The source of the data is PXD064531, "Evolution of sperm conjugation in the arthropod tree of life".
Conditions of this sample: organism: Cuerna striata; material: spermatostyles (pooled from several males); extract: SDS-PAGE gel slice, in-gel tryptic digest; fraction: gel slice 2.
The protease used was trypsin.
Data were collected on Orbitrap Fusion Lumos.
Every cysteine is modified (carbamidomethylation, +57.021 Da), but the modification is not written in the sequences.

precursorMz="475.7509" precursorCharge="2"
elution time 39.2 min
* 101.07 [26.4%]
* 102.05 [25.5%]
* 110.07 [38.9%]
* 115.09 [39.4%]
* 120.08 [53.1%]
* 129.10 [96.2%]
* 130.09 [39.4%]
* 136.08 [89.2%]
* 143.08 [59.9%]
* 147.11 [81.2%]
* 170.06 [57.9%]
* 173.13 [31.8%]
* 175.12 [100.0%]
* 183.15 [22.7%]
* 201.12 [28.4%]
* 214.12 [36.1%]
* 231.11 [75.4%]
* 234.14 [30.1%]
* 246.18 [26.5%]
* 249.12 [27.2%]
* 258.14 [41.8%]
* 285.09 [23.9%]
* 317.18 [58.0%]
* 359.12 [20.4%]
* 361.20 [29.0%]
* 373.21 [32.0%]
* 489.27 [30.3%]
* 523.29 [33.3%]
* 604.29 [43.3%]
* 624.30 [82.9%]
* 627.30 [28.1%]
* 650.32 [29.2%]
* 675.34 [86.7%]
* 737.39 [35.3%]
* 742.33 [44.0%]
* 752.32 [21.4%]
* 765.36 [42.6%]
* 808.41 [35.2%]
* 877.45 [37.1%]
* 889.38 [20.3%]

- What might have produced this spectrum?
  AAALGEYQK
Conf.: 99%
Alternatives: none close

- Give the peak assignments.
  101.07 (Imm-Q); 102.05 (Imm-E); 115.09 (a2); 129.10 (y1-18); 130.09 (y1-17); 136.08 (Imm-Y); 143.08 (b2); 147.11 (y1); 214.12 (b3); 258.14 (y2-17); 624.30 (y5); 737.39 (y6); 808.41 (y7)

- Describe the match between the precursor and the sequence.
  The m/z calculates to 475.7507, so the error is +0.4 ppm.

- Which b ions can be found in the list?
  b2 and b3.

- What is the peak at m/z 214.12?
  The m/z 214.12 peak is b3, meaning the first 3 residues (AAA), charge 1+.

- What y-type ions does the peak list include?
  y1, y5, y6 and y7.